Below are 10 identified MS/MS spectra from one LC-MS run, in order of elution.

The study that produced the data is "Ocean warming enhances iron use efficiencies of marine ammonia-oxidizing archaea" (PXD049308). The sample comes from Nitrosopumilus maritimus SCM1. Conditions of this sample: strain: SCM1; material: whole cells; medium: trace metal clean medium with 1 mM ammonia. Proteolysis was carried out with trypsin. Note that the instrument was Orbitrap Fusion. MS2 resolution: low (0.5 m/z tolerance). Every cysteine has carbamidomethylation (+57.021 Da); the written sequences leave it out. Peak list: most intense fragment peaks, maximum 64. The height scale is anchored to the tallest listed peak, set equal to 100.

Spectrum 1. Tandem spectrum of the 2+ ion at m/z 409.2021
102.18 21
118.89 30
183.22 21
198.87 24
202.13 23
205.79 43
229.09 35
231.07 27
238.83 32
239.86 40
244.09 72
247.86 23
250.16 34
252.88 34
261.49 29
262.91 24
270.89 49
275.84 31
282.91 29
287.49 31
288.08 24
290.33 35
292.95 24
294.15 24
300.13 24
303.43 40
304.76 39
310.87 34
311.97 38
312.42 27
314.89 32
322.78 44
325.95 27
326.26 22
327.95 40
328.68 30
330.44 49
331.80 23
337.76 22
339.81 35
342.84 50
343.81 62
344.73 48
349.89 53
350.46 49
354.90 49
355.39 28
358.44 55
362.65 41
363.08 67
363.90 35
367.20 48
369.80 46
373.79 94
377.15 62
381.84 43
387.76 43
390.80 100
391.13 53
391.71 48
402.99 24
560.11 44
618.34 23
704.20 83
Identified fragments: 244.09 y2, 704.20 y6, 229.09 b2, 288.08 a3
Sequences that fit:
* LDSEEPK, 85%
Molecular formula: C34H56N8O15; Calculated monoisotopic mass: 816.3865 Da; Error: +3.8 ppm; Taxon: Nitrosopumilus maritimus

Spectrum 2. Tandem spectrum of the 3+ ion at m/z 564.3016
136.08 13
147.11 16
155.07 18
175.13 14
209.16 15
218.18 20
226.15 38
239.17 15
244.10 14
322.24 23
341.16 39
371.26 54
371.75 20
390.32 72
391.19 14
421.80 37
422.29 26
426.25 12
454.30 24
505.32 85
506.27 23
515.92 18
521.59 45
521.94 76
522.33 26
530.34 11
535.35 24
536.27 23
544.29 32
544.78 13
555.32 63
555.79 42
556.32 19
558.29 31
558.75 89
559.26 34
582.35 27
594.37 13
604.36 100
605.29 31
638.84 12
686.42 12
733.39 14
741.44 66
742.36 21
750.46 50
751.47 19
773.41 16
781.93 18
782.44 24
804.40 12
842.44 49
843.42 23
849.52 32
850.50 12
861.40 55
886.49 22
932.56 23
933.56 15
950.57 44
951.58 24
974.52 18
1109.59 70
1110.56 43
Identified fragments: 175.13 y1, 390.32 y4, 505.32 y5, 604.36 y6, 741.44 y7, 842.44 y8, 421.80 y8++, 1109.59 y11, 555.32 y11++, 781.93 y15++, 521.94 y15+++, 226.15 b2, 582.35 b5, 750.46 b7, 849.52 b8, 950.57 b9, 544.29 b10++, 209.16 b2-NH3, 932.56 b9-H2O, 535.35 b10-H2O++, 733.39 y14++ or b7-NH3, 558.29 p-H2O+++, 391.19 y4 isotope, 506.27 y5 isotope, 605.29 y6 isotope, 742.36 y7 isotope, 751.47 b7 isotope, 843.42 y8 isotope, 850.50 b8 isotope, 933.56 b9-H2O isotope, 951.58 b9 isotope, 1110.56 y11 isotope
Sequences that fit:
* KPQDIPAVTHVDGTGR, 99%
Molecular formula: C72H119N23O24; Calculated monoisotopic mass: 1689.8798 Da; Error: +1.9 ppm; Taxon: Nitrosopumilus maritimus

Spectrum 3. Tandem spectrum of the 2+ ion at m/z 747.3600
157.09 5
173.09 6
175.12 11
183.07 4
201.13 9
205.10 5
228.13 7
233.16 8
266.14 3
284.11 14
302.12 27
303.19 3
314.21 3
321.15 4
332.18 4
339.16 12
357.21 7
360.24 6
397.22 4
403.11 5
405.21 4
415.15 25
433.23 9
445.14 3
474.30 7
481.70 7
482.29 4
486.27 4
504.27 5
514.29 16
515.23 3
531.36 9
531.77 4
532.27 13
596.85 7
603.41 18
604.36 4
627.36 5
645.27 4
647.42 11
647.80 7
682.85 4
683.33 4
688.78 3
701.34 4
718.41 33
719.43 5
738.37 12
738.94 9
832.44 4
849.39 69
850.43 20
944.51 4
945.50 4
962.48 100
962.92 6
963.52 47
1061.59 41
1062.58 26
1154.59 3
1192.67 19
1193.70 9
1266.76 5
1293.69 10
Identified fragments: 175.12 y1, 360.24 y3, 474.30 y4, 603.41 y5, 718.41 y6, 849.39 y7, 962.48 y8, 481.70 y8++, 1061.59 y9, 531.36 y9++, 1192.67 y10, 596.85 y10++, 1293.69 y11, 647.42 y11++, 682.85 y12++, 201.13 b2, 302.12 b3, 433.23 b4, 532.27 b5, 645.27 b6, 157.09 y1-H2O, 701.34 y6-NH3, 832.44 y7-NH3, 944.51 y8-H2O, 183.07 b2-H2O, 284.11 b3-H2O, 415.15 b4-H2O, 514.29 b5-H2O, 627.36 b6-H2O, 173.09 a2, 405.21 a4, 504.27 a5, 738.37 p-H2O++, 604.36 y5 isotope, 719.43 y6 isotope, 850.43 y7 isotope, 1062.58 y9 isotope, 1193.70 y10 isotope
Sequences that fit:
* EATMVLMDENGKR, 99%
Molecular formula: C60H104N18O22S2; Calculated monoisotopic mass: 1492.7014 Da; Error: +2.7 ppm; Taxon: Nitrosopumilus maritimus

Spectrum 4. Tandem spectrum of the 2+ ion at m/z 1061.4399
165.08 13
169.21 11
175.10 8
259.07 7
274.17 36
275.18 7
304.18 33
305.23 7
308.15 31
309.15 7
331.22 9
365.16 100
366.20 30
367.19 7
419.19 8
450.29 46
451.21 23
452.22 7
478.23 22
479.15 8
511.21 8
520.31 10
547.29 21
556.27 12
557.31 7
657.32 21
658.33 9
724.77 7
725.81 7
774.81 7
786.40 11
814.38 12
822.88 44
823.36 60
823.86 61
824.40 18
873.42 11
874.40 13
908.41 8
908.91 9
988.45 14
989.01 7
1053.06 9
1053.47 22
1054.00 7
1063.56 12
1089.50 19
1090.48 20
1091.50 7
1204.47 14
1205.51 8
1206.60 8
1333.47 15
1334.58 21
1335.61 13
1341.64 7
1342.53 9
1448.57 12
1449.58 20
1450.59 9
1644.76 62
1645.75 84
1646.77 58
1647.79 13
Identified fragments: 175.10 y1, 304.18 y2, 419.19 y3, 520.31 y4, 657.32 y5, 786.40 y6, 873.42 y7, 1089.50 y9, 1204.47 y10, 1333.47 y11, 1448.57 y12, 724.77 y12++, 1644.76 y14, 822.88 y14++, 308.15 b2, 365.16 b3, 478.23 b4, 450.29 a4, 547.29 a5, 366.20 b3 isotope, 479.15 b4 isotope, 658.33 y5 isotope, 1205.51 y10 isotope
Sequences that fit:
* FCGLPVDEDSESEHTDER, 99%
Molecular formula: C86H128N24O37S; Calculated monoisotopic mass: 2120.8593 Da; Error: +2.8 ppm; Taxon: Nitrosopumilus maritimus

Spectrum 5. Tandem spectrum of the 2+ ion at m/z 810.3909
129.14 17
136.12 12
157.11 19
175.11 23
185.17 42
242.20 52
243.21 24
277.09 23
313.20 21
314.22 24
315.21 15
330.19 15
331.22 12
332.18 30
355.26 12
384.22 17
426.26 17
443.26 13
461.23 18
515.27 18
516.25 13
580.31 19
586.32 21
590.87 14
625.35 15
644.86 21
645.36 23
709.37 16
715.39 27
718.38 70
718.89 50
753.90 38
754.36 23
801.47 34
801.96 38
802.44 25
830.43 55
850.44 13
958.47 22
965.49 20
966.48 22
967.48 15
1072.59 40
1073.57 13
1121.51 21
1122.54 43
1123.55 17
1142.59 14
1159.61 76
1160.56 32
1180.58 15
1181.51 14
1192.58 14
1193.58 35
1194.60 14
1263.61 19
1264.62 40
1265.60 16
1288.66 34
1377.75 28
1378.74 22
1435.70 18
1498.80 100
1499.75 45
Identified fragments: 175.11 y1, 586.32 y4, 715.39 y5, 830.43 y6, 958.47 y7, 1072.59 y8, 1159.61 y9, 580.31 y9++, 1288.66 y10, 644.86 y10++, 1435.70 y11, 718.38 y11++, 753.90 y12++, 185.17 b2, 332.18 b3, 461.23 b4, 1142.59 y9-NH3, 314.22 b3-H2O, 443.26 b4-H2O, 645.36 b6-NH3, 157.11 y1-H2O or a2, 801.47 p-H2O++, 136.12 immonium Y, 1073.57 y8 isotope, 1160.56 y9 isotope
Sequences that fit:
* LAFESNKDETYFR, 99%
Molecular formula: C73H106N18O24; Calculated monoisotopic mass: 1618.7627 Da; Error: +2.8 ppm; Taxon: Nitrosopumilus maritimus

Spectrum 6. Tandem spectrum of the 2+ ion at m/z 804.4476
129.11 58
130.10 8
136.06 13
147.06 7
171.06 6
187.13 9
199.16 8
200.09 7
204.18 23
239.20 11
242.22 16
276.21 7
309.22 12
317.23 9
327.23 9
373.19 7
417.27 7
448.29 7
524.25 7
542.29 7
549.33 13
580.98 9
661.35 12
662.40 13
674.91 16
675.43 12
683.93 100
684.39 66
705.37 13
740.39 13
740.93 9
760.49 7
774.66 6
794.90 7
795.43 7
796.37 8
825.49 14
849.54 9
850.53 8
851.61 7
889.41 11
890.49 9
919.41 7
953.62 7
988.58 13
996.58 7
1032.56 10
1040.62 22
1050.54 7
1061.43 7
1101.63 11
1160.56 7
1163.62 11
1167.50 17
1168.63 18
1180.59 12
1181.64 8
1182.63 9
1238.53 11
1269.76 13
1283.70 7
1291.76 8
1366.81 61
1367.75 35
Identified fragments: 147.06 y1, 204.18 y2, 317.23 y3, 448.29 y4, 549.33 y5, 662.40 y6, 825.49 y7, 953.62 y8, 1040.62 y9, 1168.63 y10, 1269.76 y11, 1366.81 y12, 683.93 y12++, 740.39 y13++, 242.22 b2, 1160.56 b10, 580.98 b10++, 1291.76 b11, 129.11 y1-H2O, 187.13 y2-NH3, 674.91 y12-H2O++, 795.43 p-H2O++, 136.06 immonium Y, 1367.75 y12 isotope
Sequences that fit:
* KIPTQSQYITMIGK, 99%
Molecular formula: C72H122N18O21S; Calculated monoisotopic mass: 1606.8753 Da; Error: +3.3 ppm; Taxon: Nitrosopumilus maritimus

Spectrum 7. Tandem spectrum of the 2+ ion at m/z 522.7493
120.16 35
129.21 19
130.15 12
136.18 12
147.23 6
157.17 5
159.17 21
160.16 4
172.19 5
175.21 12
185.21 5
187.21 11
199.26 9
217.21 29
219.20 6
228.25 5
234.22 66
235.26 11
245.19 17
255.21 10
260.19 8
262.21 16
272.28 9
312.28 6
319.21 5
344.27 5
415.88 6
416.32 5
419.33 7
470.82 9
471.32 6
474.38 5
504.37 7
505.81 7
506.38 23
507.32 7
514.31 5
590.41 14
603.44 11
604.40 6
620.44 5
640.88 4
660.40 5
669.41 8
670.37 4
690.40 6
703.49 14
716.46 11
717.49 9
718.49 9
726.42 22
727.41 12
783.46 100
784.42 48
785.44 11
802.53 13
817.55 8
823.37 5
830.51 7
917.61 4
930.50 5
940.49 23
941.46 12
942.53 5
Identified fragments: 175.21 y1, 272.28 y2, 419.33 y3, 506.38 y4, 669.41 y5, 726.42 y6, 783.46 y7, 930.50 y8, 262.21 b2, 319.21 b3, 157.17 y1-H2O, 255.21 y2-NH3, 245.19 b2-NH3, 234.22 a2, 120.16 immonium F, 136.18 immonium Y, 507.32 y4 isotope, 670.37 y5 isotope, 727.41 y6 isotope, 784.42 y7 isotope
Sequences that fit:
* NFGGYSFPR, 99%
Molecular formula: C49H65N13O13; Calculated monoisotopic mass: 1043.4825 Da; Error: +1.5 ppm; Taxon: Nitrosopumilus maritimus

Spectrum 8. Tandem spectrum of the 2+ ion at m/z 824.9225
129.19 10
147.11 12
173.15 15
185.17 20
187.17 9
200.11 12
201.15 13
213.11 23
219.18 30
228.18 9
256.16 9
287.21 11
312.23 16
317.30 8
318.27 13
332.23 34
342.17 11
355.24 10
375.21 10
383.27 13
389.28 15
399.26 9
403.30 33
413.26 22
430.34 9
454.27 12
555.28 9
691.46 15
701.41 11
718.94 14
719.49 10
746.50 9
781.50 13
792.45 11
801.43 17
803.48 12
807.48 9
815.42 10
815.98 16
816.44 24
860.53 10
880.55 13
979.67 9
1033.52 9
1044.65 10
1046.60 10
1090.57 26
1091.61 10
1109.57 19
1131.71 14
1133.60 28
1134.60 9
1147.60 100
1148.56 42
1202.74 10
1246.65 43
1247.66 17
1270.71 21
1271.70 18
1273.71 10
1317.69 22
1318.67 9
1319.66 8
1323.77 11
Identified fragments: 147.11 y1, 413.26 y3, 803.48 y6, 1033.52 y8, 1090.57 y9, 1147.60 y10, 1246.65 y11, 1317.69 y12, 219.18 b2, 332.23 b3, 403.30 b4, 129.19 y1-H2O, 201.15 b2-H2O, 375.21 a4, 815.98 p-H2O++, 1091.61 y9 isotope, 1148.56 y10 isotope, 1247.66 y11 isotope, 1318.67 y12 isotope
Sequences that fit:
* FALAVGGTEYNIHEK, 99%
Molecular formula: C75H113N19O23; Calculated monoisotopic mass: 1647.8257 Da; Error: +2.9 ppm; Taxon: Nitrosopumilus maritimus

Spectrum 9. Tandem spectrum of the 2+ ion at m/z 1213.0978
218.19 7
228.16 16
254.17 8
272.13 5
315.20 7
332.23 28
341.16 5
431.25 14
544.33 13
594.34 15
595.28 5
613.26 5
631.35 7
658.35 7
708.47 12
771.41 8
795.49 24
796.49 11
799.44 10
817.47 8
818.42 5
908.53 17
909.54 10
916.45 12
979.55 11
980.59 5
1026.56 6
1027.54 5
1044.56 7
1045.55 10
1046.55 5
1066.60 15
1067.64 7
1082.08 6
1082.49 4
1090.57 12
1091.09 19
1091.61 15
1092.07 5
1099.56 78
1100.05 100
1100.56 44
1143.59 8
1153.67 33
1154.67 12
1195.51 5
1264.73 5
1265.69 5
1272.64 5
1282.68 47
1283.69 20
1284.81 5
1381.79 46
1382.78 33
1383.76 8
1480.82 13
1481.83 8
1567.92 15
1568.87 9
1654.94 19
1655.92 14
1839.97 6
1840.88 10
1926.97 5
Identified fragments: 218.19 y2, 332.23 y3, 431.25 y4, 594.34 y5, 708.47 y6, 795.49 y7, 908.53 y8, 979.55 y9, 1066.60 y10, 1153.67 y11, 1282.68 y12, 1381.79 y13, 1480.82 y14, 1567.92 y15, 1654.94 y16, 1839.97 y18, 1926.97 y19, 1099.56 y22++, 228.16 b2, 771.41 b8, 1044.56 b11, 1143.59 b12, 1272.64 b13, 315.20 y3-NH3, 1264.73 y12-H2O, 1265.69 y12-NH3, 1090.57 y22-H2O++, 1026.56 b11-H2O, 595.28 y5 isotope, 796.49 y7 isotope, 909.54 y8 isotope, 980.59 y9 isotope, 1067.64 y10 isotope, 1154.67 y11 isotope, 1283.69 y12 isotope, 1382.78 y13 isotope, 1481.83 y14 isotope, 1568.87 y15 isotope, 1655.92 y16 isotope
Sequences that fit:
* INPSSSGQSSVVESSALSNYVNAK, 99%
Molecular formula: C101H165N29O40; Calculated monoisotopic mass: 2424.1769 Da; Error: +1.7 ppm; Taxon: Nitrosopumilus maritimus

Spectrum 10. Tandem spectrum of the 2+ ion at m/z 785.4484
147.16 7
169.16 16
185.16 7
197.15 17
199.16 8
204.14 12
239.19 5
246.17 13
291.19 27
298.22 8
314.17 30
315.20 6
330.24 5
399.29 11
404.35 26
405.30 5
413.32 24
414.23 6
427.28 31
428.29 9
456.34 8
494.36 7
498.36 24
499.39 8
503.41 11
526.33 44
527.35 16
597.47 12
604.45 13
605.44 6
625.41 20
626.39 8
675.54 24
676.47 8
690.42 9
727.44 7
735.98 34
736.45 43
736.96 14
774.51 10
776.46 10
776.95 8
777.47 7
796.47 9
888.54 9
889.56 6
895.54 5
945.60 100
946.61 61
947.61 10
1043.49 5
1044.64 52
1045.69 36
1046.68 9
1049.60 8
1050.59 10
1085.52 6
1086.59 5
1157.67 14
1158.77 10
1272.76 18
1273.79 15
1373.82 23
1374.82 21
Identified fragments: 147.16 y1, 204.14 y2, 291.19 y3, 404.35 y4, 503.41 y5, 604.45 y6, 675.54 y7, 774.51 y8, 888.54 y9, 945.60 y10, 1044.64 y11, 1157.67 y12, 1272.76 y13, 1373.82 y14, 735.98 y15++, 197.15 b2, 298.22 b3, 413.32 b4, 526.33 b5, 625.41 b6, 796.47 b8, 895.54 b9, 1049.60 b11-H2O, 1050.59 b11-NH3, 169.16 a2, 498.36 a5, 597.47 a6, 776.46 p-H2O++, 405.30 y4 isotope, 414.23 b4 isotope, 527.35 b5 isotope, 605.44 y6 isotope, 626.39 b6 isotope, 676.47 y7 isotope, 889.56 y9 isotope, 946.61 y10 isotope, 1045.69 y11 isotope, 1158.77 y12 isotope, 1273.79 y13 isotope, 1374.82 y14 isotope
Sequences that fit:
* VPTDLVGNVATVLSGK, 99%
Molecular formula: C69H120N18O23; Calculated monoisotopic mass: 1568.8774 Da; Error: +3.1 ppm; Taxon: Nitrosopumilus maritimus